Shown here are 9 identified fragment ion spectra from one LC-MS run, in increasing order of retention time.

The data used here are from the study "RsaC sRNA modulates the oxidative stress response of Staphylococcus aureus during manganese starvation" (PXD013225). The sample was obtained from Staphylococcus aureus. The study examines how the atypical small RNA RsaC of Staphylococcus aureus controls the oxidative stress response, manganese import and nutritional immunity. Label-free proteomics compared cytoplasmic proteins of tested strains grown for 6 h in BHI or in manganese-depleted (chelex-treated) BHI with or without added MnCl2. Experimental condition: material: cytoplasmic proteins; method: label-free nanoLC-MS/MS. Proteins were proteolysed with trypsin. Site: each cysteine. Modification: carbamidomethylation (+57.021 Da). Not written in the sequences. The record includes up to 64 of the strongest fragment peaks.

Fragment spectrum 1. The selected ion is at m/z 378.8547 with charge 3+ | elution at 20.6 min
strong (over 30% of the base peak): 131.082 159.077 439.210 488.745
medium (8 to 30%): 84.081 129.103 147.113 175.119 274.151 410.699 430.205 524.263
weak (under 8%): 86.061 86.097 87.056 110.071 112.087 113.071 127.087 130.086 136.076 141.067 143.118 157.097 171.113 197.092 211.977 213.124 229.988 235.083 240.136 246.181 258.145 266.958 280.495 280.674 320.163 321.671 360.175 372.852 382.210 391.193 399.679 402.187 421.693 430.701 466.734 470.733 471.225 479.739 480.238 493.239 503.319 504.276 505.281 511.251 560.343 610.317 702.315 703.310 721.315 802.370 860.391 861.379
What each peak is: 175.119 is y1+ +R; 391.193 is y3+ +SE; 274.151 is y4++ +R; 360.175 is y6++ +GD; 410.699 is y7++ +T; 439.210 is y8++ +G; 488.745 is y9++ +V; 524.263 is y10++ +A; 159.077 is b2+ +SA; 258.145 is b3+ +V; 702.315 is y6-NH3+; 402.187 is y7-NH3++; 860.391 is y8-NH3+; 430.205 is y8-H2O++; 430.701 is y8-NH3++; 479.739 is y9-H2O++; 141.067 is b2-H2O+; 240.136 is b3-H2O+; 131.082 is a2+; 372.852 is precursor-H2O+++; 129.103 is int(VG-CO); 143.118 is int(AV-CO); 157.097 is int(VG); 171.113 is int(AV); 112.087 is Imm-R-NH3; 480.238 is y9-H2O++ isotope
Shortlist: {"SAVGTGDRSER": 0.99}
Elemental formula: C43H75N17O19; Monoisotopic mass: 1133.5425 Da; Neutral mass: 1133.542 Da

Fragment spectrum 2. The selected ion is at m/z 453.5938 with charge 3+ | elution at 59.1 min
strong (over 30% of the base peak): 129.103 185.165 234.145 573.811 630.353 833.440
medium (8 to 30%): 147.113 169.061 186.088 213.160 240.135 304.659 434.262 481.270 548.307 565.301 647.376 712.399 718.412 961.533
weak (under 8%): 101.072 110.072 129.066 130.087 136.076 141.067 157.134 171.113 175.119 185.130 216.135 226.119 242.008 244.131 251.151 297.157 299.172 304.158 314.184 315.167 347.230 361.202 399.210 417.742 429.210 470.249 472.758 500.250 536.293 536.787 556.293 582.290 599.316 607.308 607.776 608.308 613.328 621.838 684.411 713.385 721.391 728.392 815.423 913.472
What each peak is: 147.113 is y1+ +K; 234.145 is y2+ +S; 347.230 is y3+ +I; 434.262 is y4+ +S; 548.307 is y5+ +N; 647.376 is y6+ +V; 718.412 is y7+ +A; 833.440 is y8+ +D; 961.533 is y9+ +K; 481.270 is y9++; 573.811 is y11++ +GQ; 630.353 is y12++ +I; 213.160 is b2+ +VI; 712.399 is b7+; 129.103 is y1-H2O+; 130.087 is y1-NH3+; 216.135 is y2-H2O+; 815.423 is y8-H2O+; 472.758 is y9-NH3++; 536.293 is y10-H2O++; 536.787 is y10-NH3++; 565.301 is y11-NH3++; 621.838 is y12-NH3++; 185.165 is a2+; 684.411 is a7+; 171.113 is int(IG); 186.088 is int(GQ); 244.131 is int(KD); 299.172 is int(IGQ); 314.184 is int(GQK); 315.167 is int(KDA); 429.210 is int(GQKD); 101.072 is Imm-Q
Shortlist: {"VIGQKDAVNSISK": 0.99}
Elemental formula: C58H103N17O20; Monoisotopic mass: 1357.7565 Da; Neutral mass: 1357.760 Da

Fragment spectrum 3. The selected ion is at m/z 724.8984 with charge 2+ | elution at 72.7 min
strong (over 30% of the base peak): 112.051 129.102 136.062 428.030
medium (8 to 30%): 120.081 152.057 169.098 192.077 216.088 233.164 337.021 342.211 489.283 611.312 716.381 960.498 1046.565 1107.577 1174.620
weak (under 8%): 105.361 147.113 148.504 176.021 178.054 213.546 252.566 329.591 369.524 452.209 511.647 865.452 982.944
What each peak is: 147.113 is y1+ +K; 960.498 is y9+; 1107.577 is y10+ +F; 342.211 is b4+; 489.283 is b5+ +F; 1046.565 is b11+; 1174.620 is b12+ +Q; 129.102 is y1-H2O+; 169.098 is b2-NH3+; 716.381 is precursor-NH3++; 120.081 is Imm-F
Shortlist: {"KGGVFGTTQGLQQK": 0.90}
Elemental formula: C63H105N19O20; Monoisotopic mass: 1447.7783 Da; Neutral mass: 1447.782 Da

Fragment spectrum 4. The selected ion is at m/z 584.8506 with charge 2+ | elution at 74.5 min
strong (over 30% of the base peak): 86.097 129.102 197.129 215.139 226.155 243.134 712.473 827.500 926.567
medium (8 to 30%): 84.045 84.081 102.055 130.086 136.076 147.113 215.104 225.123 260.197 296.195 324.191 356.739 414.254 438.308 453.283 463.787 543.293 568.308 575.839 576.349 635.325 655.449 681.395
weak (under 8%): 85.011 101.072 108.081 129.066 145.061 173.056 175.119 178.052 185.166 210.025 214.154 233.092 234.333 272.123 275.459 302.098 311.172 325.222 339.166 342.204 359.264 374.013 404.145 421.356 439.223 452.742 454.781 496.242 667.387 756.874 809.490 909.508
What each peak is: 147.113 is y1+ +K; 260.197 is y2+ +I; 359.264 is y3+ +V; 655.449 is y6+ +APK; 712.473 is y7+ +G; 356.739 is y7++; 827.500 is y8+ +D; 414.254 is y8++; 926.567 is y9+ +V; 463.787 is y9++; 243.134 is b2+ +EL; 342.204 is b3+ +V; 909.508 is b9+; 129.102 is y1-H2O+; 130.086 is y1-NH3+; 809.490 is y8-H2O+; 454.781 is y9-H2O++; 225.123 is b2-H2O+; 324.191 is b3-H2O+; 439.223 is b4-H2O+; 496.242 is b5-H2O+; 102.055 is a1+; 215.139 is a2+; 575.839 is precursor-H2O++; 101.072 is int(GA-CO); 129.066 is int(GA); 145.061 is int(DG-CO); 173.056 is int(DG); 215.104 is int(VD); 226.155 is int(PK); 272.123 is int(VDG); 325.222 is int(PKV); 438.308 is int(PKVI); 84.045 is Imm-E-H2O; 84.081 is Imm-K-NH3; 86.097 is Imm-L/I
Shortlist: {"ELVDGAPKVIK": 0.99}
Elemental formula: C53H93N13O16; Monoisotopic mass: 1167.6863 Da; Neutral mass: 1167.687 Da

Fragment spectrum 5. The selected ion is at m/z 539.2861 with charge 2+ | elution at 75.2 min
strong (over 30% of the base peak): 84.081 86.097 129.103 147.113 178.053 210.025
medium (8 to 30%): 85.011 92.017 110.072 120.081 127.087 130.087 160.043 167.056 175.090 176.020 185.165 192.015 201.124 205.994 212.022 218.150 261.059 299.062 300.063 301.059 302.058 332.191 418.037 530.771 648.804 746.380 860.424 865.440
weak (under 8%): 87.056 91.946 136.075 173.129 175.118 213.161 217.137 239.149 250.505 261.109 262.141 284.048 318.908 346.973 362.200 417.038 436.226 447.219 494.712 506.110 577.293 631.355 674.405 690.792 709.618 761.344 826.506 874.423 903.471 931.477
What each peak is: 147.113 is y1+ +K; 218.150 is y2+ +A; 332.191 is y3+ +N; 447.219 is y4+ +D; 631.355 is b5+; 746.380 is b6+ +D; 860.424 is b7+ +N; 129.103 is y1-H2O+; 130.087 is y1-NH3+; 201.124 is y2-NH3+; 239.149 is b2-NH3+; 530.771 is precursor-NH3++; 84.081 is Imm-K-NH3; 86.097 is Imm-L/I; 87.056 is Imm-N; 120.081 is Imm-F
Shortlist: {"VRDLFDNAK": 0.99}
Elemental formula: C47H76N14O15; Monoisotopic mass: 1076.5615 Da; Neutral mass: 1076.558 Da

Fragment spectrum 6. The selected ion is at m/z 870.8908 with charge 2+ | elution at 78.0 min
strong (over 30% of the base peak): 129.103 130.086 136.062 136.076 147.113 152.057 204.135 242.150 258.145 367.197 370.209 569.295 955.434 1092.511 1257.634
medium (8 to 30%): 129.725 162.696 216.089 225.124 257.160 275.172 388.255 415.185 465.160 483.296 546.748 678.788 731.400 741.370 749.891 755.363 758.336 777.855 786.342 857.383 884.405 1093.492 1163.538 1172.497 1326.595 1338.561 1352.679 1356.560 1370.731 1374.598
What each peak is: 147.113 is y1+ +K; 204.135 is y2+ +G; 367.197 is y3+ +Y; 569.295 is y5+ +TT; 755.363 is y7+ +AD; 884.405 is y8+ +E; 955.434 is y9+ +A; 1092.511 is y10+ +H; 546.748 is y10++; 1163.538 is y11+ +A; 1326.595 is y12+ +Y; 777.855 is y14++ +ID; 415.185 is b4+; 786.342 is b7+ +YAH; 857.383 is b8+ +A; 1172.497 is b11+ +EAD; 1374.598 is b13+ +TT; 129.103 is y1-H2O+; 130.086 is y1-NH3+; 1356.560 is b13-H2O+; 678.788 is b13-H2O++; 136.076 is Imm-Y
Shortlist: {"ADIDYAHAEADTTYGK": 0.99}
Elemental formula: C75H109N19O29; Monoisotopic mass: 1739.7639 Da; Neutral mass: 1739.767 Da

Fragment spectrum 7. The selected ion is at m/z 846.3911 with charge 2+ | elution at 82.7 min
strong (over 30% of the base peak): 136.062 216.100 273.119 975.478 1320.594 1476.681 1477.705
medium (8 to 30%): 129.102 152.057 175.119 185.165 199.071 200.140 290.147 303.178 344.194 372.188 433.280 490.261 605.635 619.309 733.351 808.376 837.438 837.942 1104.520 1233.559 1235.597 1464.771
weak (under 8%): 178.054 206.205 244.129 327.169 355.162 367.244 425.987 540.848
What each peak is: 175.119 is y1+ +R; 290.147 is y2+ +D; 490.261 is y4+ +SI; 619.309 is y5+ +E; 733.351 is y6+ +N; 975.478 is y8+ +EL; 1104.520 is y9+ +E; 1233.559 is y10+ +E; 1320.594 is y11+ +S; 1476.681 is y13+ +GV; 216.100 is b2+ +SQ; 273.119 is b3+ +G; 372.188 is b4+ +V; 199.071 is b2-NH3+; 355.162 is b4-NH3+; 344.194 is a4+; 244.129 is int(GVS)
Shortlist: {"SQGVSEEELNESIDR": 0.99}
Elemental formula: C67H110N20O31; Monoisotopic mass: 1690.7646 Da; Neutral mass: 1690.768 Da

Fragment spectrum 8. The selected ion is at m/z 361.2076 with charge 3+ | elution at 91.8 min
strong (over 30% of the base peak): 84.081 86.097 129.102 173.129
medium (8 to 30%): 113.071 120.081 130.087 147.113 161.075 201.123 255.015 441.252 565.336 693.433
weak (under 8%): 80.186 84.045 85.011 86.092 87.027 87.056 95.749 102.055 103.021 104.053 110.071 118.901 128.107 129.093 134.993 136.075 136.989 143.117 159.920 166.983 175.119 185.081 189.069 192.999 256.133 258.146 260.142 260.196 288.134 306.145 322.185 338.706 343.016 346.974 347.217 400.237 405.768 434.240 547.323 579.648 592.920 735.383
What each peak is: 147.113 is y1+ +K; 260.196 is y2+ +I; 565.336 is y5+ +GTF; 693.433 is y6+ +K; 347.217 is y6++; 441.252 is y8++ +GM; 201.123 is b2+ +SL; 258.146 is b3+ +G; 129.102 is y1-H2O+; 130.087 is y1-NH3+; 547.323 is y5-H2O+; 338.706 is y6-NH3++; 173.129 is a2+; 161.075 is int(GM-CO); 189.069 is int(GM); 260.142 is int(MK); 288.134 is int(GTF-H2O); 306.145 is int(GTF); 434.240 is int(KGTF); 84.081 is Imm-K-NH3; 86.097 is Imm-L/I; 104.053 is Imm-M; 120.081 is Imm-F
Shortlist: {"SLGMKGTFIK": 0.99}
Elemental formula: C49H84N12O13S; Monoisotopic mass: 1080.6002 Da; Neutral mass: 1080.601 Da

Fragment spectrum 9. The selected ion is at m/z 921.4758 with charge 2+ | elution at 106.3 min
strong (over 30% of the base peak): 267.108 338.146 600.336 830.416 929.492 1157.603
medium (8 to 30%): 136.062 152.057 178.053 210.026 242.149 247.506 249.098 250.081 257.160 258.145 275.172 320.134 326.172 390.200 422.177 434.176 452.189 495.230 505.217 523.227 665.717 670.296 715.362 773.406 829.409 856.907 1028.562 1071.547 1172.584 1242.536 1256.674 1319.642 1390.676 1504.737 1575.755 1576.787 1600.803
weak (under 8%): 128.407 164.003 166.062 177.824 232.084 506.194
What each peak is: 773.406 is y6+; 830.416 is y7+ +G; 929.492 is y8+ +V; 1028.562 is y9+ +V; 1157.603 is y10+ +E; 1256.674 is y11+ +V; 1600.803 is y14+ +SEQ; 242.149 is b2+ +LQ
Shortlist: {"LQSEQVEVVGPIQMER": 0.90}
Elemental formula: C78H132N22O27S; Monoisotopic mass: 1840.9353 Da; Neutral mass: 1840.937 Da
Looks chimeric with: EHANAFTELNDPIDQK [z=2] - 267.108 is b2+; 275.172 is y2+; 338.146 is b3+; 390.200 is y3+; 452.189 is b4+; 523.227 is b5+; 600.336 is y5+; 670.296 is b6+; 715.362 is y6+; 829.409 is y7+; 1172.584 is y10+; 1242.536 is b11+; 1504.737 is y13+